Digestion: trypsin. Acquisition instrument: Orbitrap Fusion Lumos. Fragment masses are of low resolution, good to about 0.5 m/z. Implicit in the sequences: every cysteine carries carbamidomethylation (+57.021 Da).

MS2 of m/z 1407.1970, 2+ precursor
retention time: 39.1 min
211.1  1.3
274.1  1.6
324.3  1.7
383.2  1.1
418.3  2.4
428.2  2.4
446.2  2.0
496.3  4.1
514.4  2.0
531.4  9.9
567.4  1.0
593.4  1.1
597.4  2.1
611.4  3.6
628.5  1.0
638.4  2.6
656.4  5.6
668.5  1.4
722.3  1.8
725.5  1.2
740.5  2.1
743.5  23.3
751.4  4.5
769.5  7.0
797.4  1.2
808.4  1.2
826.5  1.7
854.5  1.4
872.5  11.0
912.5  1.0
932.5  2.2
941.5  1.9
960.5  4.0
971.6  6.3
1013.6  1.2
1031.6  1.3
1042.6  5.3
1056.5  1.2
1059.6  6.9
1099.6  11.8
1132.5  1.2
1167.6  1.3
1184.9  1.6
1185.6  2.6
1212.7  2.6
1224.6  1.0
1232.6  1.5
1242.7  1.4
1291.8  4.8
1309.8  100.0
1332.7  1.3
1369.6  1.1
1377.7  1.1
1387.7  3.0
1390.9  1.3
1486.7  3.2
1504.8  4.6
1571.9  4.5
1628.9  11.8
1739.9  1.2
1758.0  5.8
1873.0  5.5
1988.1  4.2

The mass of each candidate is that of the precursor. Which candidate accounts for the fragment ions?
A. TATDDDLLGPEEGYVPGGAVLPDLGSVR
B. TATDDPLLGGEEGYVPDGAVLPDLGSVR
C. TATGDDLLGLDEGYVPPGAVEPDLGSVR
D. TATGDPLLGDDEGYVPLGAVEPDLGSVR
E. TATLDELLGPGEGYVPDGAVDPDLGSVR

D - TATGDPLLGDDEGYVPLGAVEPDLGSVR. Matching the b and y ions to the spectrum gives 6 for A, 9 for B, 11 for C, 25 for D and 5 for E.

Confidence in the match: 0.99
Assigned peaks: 1309.8 y13, 743.5 y7, 1099.6 y11, 1628.9 y16, 872.5 y8, 531.4 y5, 769.5 b8, 971.6 y9, 1758.0 y17, 656.4 b7, 1873.0 y18, 1042.6 y10, 1291.8 y13-H2O, 1504.8 b15, 751.4 b8-H2O, 1571.9 y15, 1988.1 y19, 1486.7 b15-H2O, 1387.7 b14-H2O, 1212.7 y12, 1185.6 b12, 638.4 b7-H2O, 428.2 b5-H2O, 446.2 b5, 514.4 y5-NH3, 941.5 b10, 826.5 b9, 1390.9 y14-H2O, 1167.6 b12-H2O, 1056.5 b11, 1739.9 y17-H2O, 1224.6 b13-H2O